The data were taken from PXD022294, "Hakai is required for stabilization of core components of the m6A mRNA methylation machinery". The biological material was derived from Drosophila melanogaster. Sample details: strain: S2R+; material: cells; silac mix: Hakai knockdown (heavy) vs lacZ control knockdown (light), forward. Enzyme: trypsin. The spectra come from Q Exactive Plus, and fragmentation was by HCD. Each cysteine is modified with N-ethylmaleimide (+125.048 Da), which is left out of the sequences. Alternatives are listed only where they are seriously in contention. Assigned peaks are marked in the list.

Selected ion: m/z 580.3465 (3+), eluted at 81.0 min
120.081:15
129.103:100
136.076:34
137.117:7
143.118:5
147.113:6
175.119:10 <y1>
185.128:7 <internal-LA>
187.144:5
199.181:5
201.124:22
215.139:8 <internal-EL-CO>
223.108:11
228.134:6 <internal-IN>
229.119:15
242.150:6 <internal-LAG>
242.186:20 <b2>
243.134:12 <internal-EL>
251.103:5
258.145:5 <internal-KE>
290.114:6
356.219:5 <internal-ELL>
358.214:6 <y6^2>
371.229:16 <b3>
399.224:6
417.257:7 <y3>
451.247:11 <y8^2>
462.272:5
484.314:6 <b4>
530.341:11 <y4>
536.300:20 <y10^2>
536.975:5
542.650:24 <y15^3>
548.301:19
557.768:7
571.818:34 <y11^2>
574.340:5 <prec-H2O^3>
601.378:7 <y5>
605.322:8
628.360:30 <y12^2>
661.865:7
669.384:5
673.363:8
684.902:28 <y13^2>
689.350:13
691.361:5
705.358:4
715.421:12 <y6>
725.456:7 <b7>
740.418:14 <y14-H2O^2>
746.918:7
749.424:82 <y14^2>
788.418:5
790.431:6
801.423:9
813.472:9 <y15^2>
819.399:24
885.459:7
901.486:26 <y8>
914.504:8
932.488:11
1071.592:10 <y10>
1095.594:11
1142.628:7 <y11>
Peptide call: LKELLAGLGENAINKR
Confidence: 99%
Mods: none
Theoretical neutral mass: 1738.0101 Da
Error: +4.3 ppm
Matched intensity: 52%
Cleavages seen: 13 of 15
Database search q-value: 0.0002
Source protein: SD09427p (U4-U6-60K, Q9VVI0)
Taxon: Drosophila melanogaster
Stretches of unproven order: G9-E10, N14-K15